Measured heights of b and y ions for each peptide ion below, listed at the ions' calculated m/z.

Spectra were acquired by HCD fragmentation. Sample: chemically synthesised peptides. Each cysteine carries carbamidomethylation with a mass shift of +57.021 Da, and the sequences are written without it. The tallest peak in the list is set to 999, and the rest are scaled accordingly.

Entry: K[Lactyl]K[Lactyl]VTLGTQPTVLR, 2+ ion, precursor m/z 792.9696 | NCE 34
175.12	244	y(1)+
288.20	74	y(2)+
401.24	609	b(2)+
500.31	282	b(3)+
549.31	22	b(9)++
585.37	187	y(5)+
601.36	39	b(4)+
713.43	56	y(6)+
714.44	46	b(5)+
814.48	109	y(7)+
871.50	589	y(8)+
872.51	220	b(7)+
984.58	329	y(9)+
1085.63	868	y(10)+
1184.70	999	y(11)+
1384.82	131	y(12)+

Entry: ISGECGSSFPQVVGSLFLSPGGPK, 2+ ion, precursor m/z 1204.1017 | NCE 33
147.11	62	y(1)+
201.12	92	b(2)+
244.17	109	y(2)+
258.14	37	b(3)+
301.19	82	y(3)+
358.21	77	y(4)+
387.19	56	b(4)+
455.26	999	y(5)+
542.29	481	y(6)+
604.24	36	b(6)+
655.38	209	y(7)+
802.45	147	y(8)+
915.53	64	y(9)+
925.37	84	b(9)+
1002.56	75	y(10)+
1059.58	405	y(11)+
1158.65	260	y(12)+
1257.72	84	y(13)+
1482.83	415	y(15)+

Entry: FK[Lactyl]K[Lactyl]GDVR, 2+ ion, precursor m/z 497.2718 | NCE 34
175.12	130	y(1)+
274.19	999	y(2)+
303.17	7	b(4)++
323.68	21	y(5)++
348.19	217	b(2)+
389.21	24	y(3)+
410.22	2	b(6)++
423.74	120	y(6)++
446.24	274	y(4)+
548.31	72	b(3)+
605.33	5	b(4)+
646.35	976	y(5)+
720.36	16	b(5)+
846.47	296	y(6)+

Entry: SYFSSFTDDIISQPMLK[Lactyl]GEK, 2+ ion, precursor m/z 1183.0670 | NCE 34
147.11	100	y(1)+
251.10	357	b(2)+
276.16	20	y(2)+
333.18	243	y(3)+
398.17	145	b(3)+
485.20	31	b(4)+
533.29	409	y(4)+
646.38	250	y(5)+
777.42	61	y(6)+
874.47	999	y(7)+
1002.53	60	y(8)+
1050.41	27	b(9)+
1089.56	419	y(9)+
1202.64	230	y(10)+
1315.73	51	y(11)+
1430.76	67	y(12)+
1545.78	45	y(13)+
1646.83	90	y(14)+